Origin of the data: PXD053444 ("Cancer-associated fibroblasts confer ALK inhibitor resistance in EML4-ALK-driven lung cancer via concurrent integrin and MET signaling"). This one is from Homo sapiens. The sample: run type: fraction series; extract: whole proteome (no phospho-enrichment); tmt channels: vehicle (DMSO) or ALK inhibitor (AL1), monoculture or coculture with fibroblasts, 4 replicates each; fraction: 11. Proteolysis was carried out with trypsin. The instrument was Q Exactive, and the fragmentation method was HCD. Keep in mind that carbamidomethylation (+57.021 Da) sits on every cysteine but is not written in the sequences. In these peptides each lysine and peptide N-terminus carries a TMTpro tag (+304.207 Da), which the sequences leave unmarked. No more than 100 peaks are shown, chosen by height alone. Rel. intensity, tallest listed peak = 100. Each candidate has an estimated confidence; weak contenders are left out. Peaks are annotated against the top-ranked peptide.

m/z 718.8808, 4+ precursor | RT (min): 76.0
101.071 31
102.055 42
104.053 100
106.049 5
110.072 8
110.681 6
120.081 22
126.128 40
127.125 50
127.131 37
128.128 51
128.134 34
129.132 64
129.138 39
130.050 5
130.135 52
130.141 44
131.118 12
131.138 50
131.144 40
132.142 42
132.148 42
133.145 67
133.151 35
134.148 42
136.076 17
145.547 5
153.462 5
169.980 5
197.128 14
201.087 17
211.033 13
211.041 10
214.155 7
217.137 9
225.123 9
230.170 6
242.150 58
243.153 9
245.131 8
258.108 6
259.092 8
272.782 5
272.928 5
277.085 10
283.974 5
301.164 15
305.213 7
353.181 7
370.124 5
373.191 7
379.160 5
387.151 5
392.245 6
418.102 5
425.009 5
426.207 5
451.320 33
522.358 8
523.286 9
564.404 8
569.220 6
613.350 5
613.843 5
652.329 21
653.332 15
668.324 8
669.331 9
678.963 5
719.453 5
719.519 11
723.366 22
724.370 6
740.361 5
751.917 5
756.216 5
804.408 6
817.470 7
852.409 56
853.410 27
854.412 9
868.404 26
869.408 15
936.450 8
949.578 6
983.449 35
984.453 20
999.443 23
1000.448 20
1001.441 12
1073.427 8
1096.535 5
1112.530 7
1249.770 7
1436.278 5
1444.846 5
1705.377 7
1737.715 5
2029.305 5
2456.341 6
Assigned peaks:
y1 +K 451.320
y2 +A 522.358
y6 949.578
b1 +S 392.245
b2 +M 523.286
b3 +E 652.329
b4 +A 723.366
b5 +E 852.409
b6 +M(ox) 999.443
b7 +I 1112.530
y11-NH3^2 751.917
internal-QEE 387.151
Q immonium 101.071
E immonium 102.055
M immonium 104.053
whole tag 305.213
reporter ion 126.128
reporter ion 127.125
reporter ion 127.131
reporter ion 128.128
reporter ion 128.134
reporter ion 129.132
reporter ion 129.138
reporter ion 130.135
reporter ion 130.141
reporter ion 131.138
reporter ion 131.144
reporter ion 132.142
reporter ion 132.148
reporter ion 133.145
reporter ion 133.151
reporter ion 134.148
b3 iso1 653.332
b4 iso1 724.370
b5 iso1 853.410
b5 iso2 854.412
b6 iso1 1000.448
Candidates, best first:
#1 SMEAEM(ox)IQLQEELAAAERAK: 99%
Formula: C109[13C]14H208N28[15N]4O41S2 | Calculated mass: 2871.4967 Da | Error: -0.9 ppm | Share of listed intensity explained: 67% | Protein match: Myosin-9 (MYH9, P35579) | Residues: 1677-1696 | Residues the ladder does not order: Q8-A14, A15-R18